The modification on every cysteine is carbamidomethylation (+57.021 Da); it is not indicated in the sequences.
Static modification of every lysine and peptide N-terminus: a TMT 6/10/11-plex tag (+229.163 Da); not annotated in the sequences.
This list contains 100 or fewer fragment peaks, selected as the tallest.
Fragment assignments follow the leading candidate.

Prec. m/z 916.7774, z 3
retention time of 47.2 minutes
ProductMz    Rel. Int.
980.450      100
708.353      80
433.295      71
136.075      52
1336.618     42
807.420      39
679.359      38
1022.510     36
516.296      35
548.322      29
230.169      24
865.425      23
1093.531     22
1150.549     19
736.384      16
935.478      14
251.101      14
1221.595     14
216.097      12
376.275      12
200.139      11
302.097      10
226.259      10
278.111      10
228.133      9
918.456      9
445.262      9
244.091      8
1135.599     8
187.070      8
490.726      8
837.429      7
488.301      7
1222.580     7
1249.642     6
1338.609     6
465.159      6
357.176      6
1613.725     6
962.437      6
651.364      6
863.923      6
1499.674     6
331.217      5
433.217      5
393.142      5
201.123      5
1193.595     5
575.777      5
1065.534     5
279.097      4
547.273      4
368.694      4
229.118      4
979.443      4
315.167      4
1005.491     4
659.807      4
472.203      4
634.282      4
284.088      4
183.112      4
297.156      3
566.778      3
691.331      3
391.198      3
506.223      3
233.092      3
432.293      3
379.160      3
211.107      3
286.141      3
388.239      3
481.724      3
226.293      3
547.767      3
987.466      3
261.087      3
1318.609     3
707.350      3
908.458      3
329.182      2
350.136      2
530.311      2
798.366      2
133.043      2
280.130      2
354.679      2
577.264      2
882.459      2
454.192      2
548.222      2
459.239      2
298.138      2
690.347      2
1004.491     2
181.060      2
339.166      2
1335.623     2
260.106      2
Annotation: 133.04 imm(C(cam)), 136.08 imm(Y), 183.11 int(LS-H2O), 187.07 int(GE), 200.14 int(NL-CO), 201.12 int(LS), 216.10 int(SQ), 228.13 int(NL), 229.12 int(DL), 230.17 intact tag, 244.09 int(GAD), 251.10 int(DY-CO), 260.11 int(VC), 278.11 int(YN), 279.10 int(DY), 284.09 int(GED-H2O), 286.14 int(DLG), 297.16 int(NLS-H2O), 302.10 int(GED), 315.17 int(NLS), 329.18 int(LSQ), 331.22 b1, 350.14 int(YGE), 354.68 y4²⁺, 357.18 int(DLGA), 376.28 y1, 388.24 b2, 391.20 int(YNL), 393.14 int(DYN), 433.30 y2, 445.26 b3, 459.24 y6-H2O²⁺, 465.16 int(YGED), 488.30 a4, 506.22 int(DYNL), 516.30 b4, 530.31 y3-H2O, 548.32 y3, 651.36 a5, 679.36 b5, 690.35 y4-H2O, 691.33 y4-NH3, 708.35 y4, 736.38 b6, 807.42 y5, 837.43 a7, 865.43 b7, 918.46 y6-NH3, 935.48 y6, 962.44 b8-H2O, 980.45 b8, 1004.49 y7-H2O, 1005.49 y7-NH3, 1022.51 y7, 1065.53 a9, 1093.53 b9, 1135.60 y8, 1150.55 b10, 1193.60 a11, 1221.60 b11, 1249.64 y9, 1318.61 b12-H2O, 1336.62 b12, 1499.67 b13, 1613.73 b14
Best hit: TGGAYGEDLGADYNLSQVCDGK
Confidence: 99%
Monoisotopic mass: 2747.3114 Da
Error: -0.4 ppm
Explained intensity: 88%
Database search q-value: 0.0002
Source protein: Fatty acid synthase (FASN, P49327)
Protein's organism: Homo sapiens
Observed mass: 2747.310 Da
Order not shown by the fragments: none

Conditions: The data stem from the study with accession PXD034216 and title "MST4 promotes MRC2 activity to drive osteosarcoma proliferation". Sample from Homo sapiens. The peptides come from proteins digested with trypsin. The spectra come from Orbitrap Fusion, and fragmentation was by HCD.